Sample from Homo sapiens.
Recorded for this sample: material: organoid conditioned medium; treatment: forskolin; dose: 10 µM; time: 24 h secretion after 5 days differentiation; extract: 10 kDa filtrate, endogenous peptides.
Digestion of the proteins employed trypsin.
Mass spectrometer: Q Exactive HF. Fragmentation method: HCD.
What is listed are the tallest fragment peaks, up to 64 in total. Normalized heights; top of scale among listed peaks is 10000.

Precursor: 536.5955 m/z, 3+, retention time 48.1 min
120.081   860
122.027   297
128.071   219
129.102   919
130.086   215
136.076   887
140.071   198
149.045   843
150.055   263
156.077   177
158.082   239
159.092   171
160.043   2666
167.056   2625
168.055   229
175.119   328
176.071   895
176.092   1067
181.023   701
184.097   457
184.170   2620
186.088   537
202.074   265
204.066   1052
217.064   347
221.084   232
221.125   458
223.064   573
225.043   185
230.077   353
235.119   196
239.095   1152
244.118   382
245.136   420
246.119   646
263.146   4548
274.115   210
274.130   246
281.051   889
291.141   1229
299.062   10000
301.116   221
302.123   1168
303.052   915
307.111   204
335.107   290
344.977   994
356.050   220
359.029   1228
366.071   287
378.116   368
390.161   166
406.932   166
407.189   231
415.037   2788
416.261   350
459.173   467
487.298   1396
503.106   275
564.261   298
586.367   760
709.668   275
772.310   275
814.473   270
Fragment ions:
175.119 y1
416.261 y3
487.298 y4
586.367 y5
814.473 y7
230.077 b2
301.116 b3
136.076 Y immonium
Candidate: DNAGYDSADLVAQLR 85%
Chemical formula: C67H106N20O26
Mass error: +3.7 ppm
Share of listed intensity explained: 8%
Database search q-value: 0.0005
Protein's organism: Homo sapiens
Neutral mass: 1606.765 Da
Cleavage: one end was not made by the enzyme
Residues whose order the peaks leave open: D1-N2, G4-A8, D9-L10, Q13-L14